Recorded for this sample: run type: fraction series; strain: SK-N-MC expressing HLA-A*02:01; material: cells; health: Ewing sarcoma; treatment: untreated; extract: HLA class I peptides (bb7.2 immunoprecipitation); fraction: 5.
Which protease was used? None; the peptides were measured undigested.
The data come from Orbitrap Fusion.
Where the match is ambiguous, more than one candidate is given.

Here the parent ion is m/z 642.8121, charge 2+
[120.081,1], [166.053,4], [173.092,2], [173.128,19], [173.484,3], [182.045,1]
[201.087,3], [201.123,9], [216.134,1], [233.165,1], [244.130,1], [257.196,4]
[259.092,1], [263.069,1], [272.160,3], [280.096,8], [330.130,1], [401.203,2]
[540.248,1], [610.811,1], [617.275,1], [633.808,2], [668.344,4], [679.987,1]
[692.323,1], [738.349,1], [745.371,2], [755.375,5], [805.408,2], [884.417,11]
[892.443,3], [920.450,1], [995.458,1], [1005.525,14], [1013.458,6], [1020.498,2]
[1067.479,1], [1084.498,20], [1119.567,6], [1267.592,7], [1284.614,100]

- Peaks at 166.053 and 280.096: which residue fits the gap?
  The residue mass of asparagine (N) is 114.043, which matches the gap of 114.043.

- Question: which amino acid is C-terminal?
  M = methionine.

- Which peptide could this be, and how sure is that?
  SLAEESKFLNM(+15.99)
Posterior probability: 99%

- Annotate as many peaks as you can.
  immonium F at 120.081, y1 at 166.053, internal-AE-CO at 173.092, a2 at 173.128, internal-AE at 201.087, b2 at 201.123, internal-SK at 216.134, internal-EE at 259.092, y2-NH3 at 263.069, b3 at 272.160, y2 at 280.096, internal-AEE at 330.130, b4 at 401.203, y4 at 540.248, prec-CH4SO^2 at 610.811, b6 at 617.275, prec-H2O^2 at 633.808, y5 at 668.344, y6-NH3 at 738.349, b7 at 745.371, y6 at 755.375, y7 at 884.417, b8 at 892.443, y8-H2O at 995.458, b9 at 1005.525, y8 at 1013.458, y9-CH4SO at 1020.498, y9-NH3 at 1067.479, y9 at 1084.498, b10 at 1119.567, prec at 1284.614